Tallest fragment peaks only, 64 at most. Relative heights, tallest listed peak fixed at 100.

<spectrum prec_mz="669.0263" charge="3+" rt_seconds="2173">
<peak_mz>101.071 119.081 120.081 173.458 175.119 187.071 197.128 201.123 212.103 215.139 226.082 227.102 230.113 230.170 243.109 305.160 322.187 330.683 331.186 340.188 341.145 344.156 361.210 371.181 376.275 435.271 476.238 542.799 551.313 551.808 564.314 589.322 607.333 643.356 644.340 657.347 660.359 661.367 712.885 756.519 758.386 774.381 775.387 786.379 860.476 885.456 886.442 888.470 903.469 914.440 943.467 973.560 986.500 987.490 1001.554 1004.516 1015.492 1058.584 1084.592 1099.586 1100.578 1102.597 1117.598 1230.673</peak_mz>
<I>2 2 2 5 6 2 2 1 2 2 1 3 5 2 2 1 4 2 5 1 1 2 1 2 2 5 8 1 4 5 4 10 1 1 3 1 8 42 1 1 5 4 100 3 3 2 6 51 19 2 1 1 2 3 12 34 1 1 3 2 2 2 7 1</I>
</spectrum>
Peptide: [TMT6plex]-MDLADLLTQNPELFR
How sure: 99%
Alternatives: none close
Mods: a TMT 6/10/11-plex tag on the N-terminus
Error: +0.9 ppm
Share of listed intensity explained: 90%
Bonds covered: 13 of 14
Peak annotations: y1+ +R (175.119); y2+ +F (322.187); y3+ +L (435.271); y4+ +E (564.314); y5+ +P (661.367); y5++ (331.186); y7+ +QN (903.469); y8+ +T (1004.516); y9+ +L (1117.598); b1+ +[TMT6plex]-M (361.210); b2+ +D (476.238); b3+ +L (589.322); b4+ +A (660.359); b5+ +D (775.387); b6+ +L (888.470); b7+ +L (1001.554); b8+ +T (1102.597); y2-NH3+ (305.160); y5-H2O+ (643.356); y5-NH3+ (644.340); y6-NH3+ (758.386); y7-H2O+ (885.456); y7-NH3+ (886.442); y8-H2O+ (986.500); y8-NH3+ (987.490); y9-H2O+ (1099.586); y9-NH3+ (1100.578); y10-NH3++ (607.333); b8-H2O+ (1084.592); a6+ (860.476); a7+ (973.560); internal-AD (187.071); internal-LT-H2O (197.128); internal-NP (212.103); internal-LT (215.139); internal-PE (227.102); internal-TQ (230.113); internal-QN (243.109); internal-PEL (340.188); internal-NPE (341.145); internal-TQN (344.156); immonium Q (101.071); immonium F (120.081); intact tag (230.170)

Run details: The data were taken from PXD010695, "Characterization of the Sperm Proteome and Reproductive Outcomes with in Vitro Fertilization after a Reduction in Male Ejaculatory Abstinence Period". The sample was prepared from Homo sapiens. Recorded for this sample: material: sperm from semen; clinical group: normal. Enzyme used for proteolysis: trypsin. Acquired on Orbitrap Fusion with HCD.